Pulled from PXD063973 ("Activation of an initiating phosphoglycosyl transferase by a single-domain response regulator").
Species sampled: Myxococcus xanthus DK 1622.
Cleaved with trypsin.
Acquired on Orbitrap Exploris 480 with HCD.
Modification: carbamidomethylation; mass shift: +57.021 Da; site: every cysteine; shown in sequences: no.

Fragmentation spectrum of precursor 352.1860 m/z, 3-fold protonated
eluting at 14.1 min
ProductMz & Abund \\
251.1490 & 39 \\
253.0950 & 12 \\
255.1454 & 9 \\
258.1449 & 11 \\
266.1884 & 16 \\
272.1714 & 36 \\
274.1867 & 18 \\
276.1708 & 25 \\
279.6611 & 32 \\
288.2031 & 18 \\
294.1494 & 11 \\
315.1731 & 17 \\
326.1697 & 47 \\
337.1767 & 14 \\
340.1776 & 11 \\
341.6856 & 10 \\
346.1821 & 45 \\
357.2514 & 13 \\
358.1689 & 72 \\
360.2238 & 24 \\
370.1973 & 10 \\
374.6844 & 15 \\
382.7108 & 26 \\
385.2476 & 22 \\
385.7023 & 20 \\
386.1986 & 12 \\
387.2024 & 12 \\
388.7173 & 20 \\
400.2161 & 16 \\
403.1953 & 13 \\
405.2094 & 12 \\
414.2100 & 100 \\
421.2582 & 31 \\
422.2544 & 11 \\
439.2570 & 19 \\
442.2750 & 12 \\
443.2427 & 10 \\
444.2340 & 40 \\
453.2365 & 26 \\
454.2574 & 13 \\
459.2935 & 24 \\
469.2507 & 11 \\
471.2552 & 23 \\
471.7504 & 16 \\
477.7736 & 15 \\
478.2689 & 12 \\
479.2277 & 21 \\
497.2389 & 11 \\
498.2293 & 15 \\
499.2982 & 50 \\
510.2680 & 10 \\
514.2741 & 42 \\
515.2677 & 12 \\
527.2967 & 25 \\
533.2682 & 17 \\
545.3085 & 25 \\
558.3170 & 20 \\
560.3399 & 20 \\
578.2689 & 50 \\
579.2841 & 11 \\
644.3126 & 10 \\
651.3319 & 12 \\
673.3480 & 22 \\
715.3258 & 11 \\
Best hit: QVGPDHFVR, very high, 99%
Modified residues: none; Calculated mass: 1053.5356 Da; Matched intensity: 25%; Backbone bonds with an ion: 6 of 8; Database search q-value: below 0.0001; Organism: Myxococcus xanthus
Matched peaks: 274.1867 y2, 279.6611 y4 2+, 337.1767 y5 2+, 346.1821 p-H2O 3+, 385.7023 y6 2+, 405.2094 y7-H2O 2+, 414.2100 y7 2+, 421.2582 y3, 479.2277 b5-H2O, 497.2389 b5, 558.3170 y4, 673.3480 y5